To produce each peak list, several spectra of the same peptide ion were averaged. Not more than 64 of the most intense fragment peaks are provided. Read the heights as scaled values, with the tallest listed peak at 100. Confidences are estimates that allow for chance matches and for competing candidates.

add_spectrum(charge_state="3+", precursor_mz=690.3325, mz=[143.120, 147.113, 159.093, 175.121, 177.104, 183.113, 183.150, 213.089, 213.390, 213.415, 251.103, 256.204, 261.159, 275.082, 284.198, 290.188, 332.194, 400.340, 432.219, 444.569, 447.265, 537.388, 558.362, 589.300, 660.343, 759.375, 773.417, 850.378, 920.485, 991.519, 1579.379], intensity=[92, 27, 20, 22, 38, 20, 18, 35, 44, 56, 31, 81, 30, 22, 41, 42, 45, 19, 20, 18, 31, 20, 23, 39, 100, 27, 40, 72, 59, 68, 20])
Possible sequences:
* (+57.02)-LLYE(+57.02)CNPMAFLAEQAGGK [65%]
* (+57.02)-LLYECNPM(+57.02)AFLAEQAGGK [30%]
The doubt is over which residue is modified.
Protein: Fructose-1,6-bisphosphatase class 1 (fbp, P0A993); Position in protein: 272-289
Marked peaks for the leading candidate: 143.120 is a1, 147.113 is y1, 256.204 is a2, 261.159 is y3, 284.198 is b2, 332.194 is y4, 447.265 is b3, 589.300 is y6, 660.343 is y7, 773.417 is y8, 850.378 is b6, 920.485 is y9, 991.519 is y10

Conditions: Species: Escherichia coli. The spectra were recorded with HCD fragmentation.